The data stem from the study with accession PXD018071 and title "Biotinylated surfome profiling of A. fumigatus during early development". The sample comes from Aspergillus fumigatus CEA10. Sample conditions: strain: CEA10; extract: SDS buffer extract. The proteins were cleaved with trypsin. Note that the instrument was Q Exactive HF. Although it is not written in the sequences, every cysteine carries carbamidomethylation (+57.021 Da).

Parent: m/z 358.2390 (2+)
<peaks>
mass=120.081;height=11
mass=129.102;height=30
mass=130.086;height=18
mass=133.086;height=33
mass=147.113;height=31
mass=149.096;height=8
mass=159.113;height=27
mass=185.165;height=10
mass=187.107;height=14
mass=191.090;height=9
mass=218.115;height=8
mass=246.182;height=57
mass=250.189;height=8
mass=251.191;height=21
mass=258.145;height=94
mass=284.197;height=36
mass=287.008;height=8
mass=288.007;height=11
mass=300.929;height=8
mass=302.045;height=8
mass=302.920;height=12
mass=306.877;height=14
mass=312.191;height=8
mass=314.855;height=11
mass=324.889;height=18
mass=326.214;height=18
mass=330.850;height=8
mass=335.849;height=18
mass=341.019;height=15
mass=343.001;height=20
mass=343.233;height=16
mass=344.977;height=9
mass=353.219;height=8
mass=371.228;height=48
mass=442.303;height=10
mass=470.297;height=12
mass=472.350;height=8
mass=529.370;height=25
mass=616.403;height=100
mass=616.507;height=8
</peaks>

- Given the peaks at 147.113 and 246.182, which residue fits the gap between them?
  The peaks are 99.069 apart, matching valine (V) with residue mass 99.068.

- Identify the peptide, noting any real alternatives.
  VSGLLVK
Probability: 95%
Close rivals: n/a

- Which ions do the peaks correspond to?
  129.102 y1-H2O, 130.086 y1-NH3, 147.113 y1, 159.113 a2, 187.107 b2, 246.182 y2, 258.145 int SGL, 284.197 int GLL, 371.228 int SGLL, 442.303 a5, 470.297 b5, 472.350 y4, 529.370 y5, 616.403 y6

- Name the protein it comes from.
  Pyruvate carboxylase (KXV57_001557, A0A8H4IDC9), residues 1170 to 1176.

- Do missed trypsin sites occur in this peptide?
  No missed sites.